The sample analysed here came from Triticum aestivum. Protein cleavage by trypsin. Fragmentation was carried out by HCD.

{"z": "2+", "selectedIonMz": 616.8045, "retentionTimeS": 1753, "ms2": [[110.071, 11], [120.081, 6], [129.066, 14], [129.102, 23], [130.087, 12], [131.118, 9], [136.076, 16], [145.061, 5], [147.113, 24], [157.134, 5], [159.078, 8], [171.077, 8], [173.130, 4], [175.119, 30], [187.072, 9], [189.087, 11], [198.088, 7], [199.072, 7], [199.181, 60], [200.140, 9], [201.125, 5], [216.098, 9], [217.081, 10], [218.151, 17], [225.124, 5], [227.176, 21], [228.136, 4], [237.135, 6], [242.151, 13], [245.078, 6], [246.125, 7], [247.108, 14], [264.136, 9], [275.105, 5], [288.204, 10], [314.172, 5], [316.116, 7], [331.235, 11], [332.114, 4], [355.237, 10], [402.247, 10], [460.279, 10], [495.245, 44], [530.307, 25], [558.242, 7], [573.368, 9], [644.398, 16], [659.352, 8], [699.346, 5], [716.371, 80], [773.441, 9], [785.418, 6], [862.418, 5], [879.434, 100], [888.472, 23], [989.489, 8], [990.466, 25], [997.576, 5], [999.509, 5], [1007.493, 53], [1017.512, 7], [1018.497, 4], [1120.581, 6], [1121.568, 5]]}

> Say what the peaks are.
147.113 -> y1; 218.151 -> y2; 331.235 -> y3; 460.279 -> y4; 573.368 -> y5; 644.398 -> y6; 773.441 -> y7; 888.472 -> y8; 1017.512 -> y9; 129.066 -> b2; 216.098 -> b3; 129.102 -> y1-H2O; 130.087 -> y1-NH3; 200.140 -> y2-H2O; 201.125 -> y2-NH3; 999.509 -> y9-H2O; 198.088 -> b3-H2O

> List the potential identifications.
AGSEDEALEIAK
Match probability: 0.99
Probably mixed in: LLQYGEQNIR/2 at m/z 617.33, with 175.119 -> y1; 227.176 -> b2; 288.204 -> y2; 355.237 -> b3; 402.247 -> y3; 530.307 -> y4; 659.352 -> y5; 716.371 -> y6; 879.434 -> y7; 1007.493 -> y8; 1120.581 -> y9